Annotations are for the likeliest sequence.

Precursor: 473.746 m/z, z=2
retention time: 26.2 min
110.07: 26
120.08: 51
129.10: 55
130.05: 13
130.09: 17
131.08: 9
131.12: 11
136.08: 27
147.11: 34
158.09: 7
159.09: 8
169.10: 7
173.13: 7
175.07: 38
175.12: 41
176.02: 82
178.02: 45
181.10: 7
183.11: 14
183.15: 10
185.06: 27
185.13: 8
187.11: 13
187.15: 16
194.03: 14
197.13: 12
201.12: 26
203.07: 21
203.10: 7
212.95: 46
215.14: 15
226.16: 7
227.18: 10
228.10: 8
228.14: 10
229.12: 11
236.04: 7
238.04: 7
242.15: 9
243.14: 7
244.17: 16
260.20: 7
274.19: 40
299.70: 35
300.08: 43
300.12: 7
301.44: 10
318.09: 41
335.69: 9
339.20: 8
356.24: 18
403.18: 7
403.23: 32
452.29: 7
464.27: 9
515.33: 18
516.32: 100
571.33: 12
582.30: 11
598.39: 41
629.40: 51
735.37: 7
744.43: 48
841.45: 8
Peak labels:
y1-NH3: 158.09
a2: 175.07
y1: 175.12
b2-H2O: 185.06
b2: 203.07
y2: 274.19
b3-H2O: 300.08
b3: 318.09
y3: 403.23
y4: 516.32
y5: 629.40
y6: 744.43
Putative IDs:
  DSDIIEVR 99%
Mods: none; Monoisotopic mass: 945.4767 Da; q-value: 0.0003; Taxon: Danio rerio; Neutral mass: 945.477 Da

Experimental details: The biological source of the sample is Danio rerio. Sample details: material: gastrointestinal tract. Peptides were generated by digestion with trypsin. Spectra were recorded on Q Exactive HF using HCD fragmentation.